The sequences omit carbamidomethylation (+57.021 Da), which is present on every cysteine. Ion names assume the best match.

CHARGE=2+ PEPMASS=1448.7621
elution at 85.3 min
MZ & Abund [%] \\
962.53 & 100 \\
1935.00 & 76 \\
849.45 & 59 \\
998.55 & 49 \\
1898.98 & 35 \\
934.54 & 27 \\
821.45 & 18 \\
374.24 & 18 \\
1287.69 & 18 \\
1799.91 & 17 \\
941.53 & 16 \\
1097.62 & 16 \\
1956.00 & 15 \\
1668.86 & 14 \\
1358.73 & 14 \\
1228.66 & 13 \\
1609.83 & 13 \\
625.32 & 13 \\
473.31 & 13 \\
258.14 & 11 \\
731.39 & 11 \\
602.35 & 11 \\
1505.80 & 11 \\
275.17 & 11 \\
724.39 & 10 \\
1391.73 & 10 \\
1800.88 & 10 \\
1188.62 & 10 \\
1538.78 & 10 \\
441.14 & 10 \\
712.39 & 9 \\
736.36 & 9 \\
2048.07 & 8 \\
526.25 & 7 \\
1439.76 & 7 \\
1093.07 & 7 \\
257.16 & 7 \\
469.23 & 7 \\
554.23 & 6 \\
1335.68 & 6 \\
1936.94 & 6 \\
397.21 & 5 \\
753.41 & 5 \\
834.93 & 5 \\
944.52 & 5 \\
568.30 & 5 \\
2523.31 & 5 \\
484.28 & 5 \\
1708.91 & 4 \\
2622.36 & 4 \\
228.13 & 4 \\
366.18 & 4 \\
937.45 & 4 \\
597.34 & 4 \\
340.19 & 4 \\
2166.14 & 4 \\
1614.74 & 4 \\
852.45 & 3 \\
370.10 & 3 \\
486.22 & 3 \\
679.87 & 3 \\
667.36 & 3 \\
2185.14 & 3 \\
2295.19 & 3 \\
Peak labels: 275.17: y2; 374.24: y3; 473.31: y4; 602.35: y5; 731.39: y6; 941.53: y8; 998.55: y9; 1097.62: y10; 1228.66: y11; 1391.73: y12; 1538.78: y13; 1609.83: y14; 1708.91: y15; 1935.00: y17; 2048.07: y18; 2185.14: y19; 1093.07: y19++; 1335.68: y24++; 484.28: b5; 712.39: b7; 849.45: b8; 962.53: b9; 1188.62: b11; 1287.69: b12; 1358.73: b13; 679.87: b13++; 1505.80: b14; 753.41: b14++; 1668.86: b15; 834.93: b15++; 1799.91: b16; 1898.98: b17; 1956.00: b18; 2166.14: b20; 2295.19: b21; 2523.31: b23; 2622.36: b24; 257.16: y2-H2O; 258.14: y2-NH3; 944.52: b9-H2O; 821.45: a8; 934.54: a9; 1439.76: precursor-H2O++; 228.13: int(VQ); 340.19: int(LPE); 366.18: int(LDH); 397.21: int(PEVA); 469.23: int(PIEE); 568.30: int(PIEEV); 667.36: int(PIEEVV)
Best hit: ILAGELDHLPEVAFYMVGPIEEVVQK 0.99
PTMs: none; Elemental formula: C134H210N30O39S; Share of listed intensity explained: 89%; Bond coverage: 18 of 25; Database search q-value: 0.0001; Source protein: ATP synthase subunit beta (PSYICH_LOCUS10510, A0A9P0GE64)

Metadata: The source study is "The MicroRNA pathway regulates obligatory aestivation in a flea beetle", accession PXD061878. organism=Psylliodes chrysocephalus. Sample details: material: whole body, adult females (pool of 4). Proteins were subjected to digestion with trypsin. Spectra were recorded on Q Exactive using HCD fragmentation.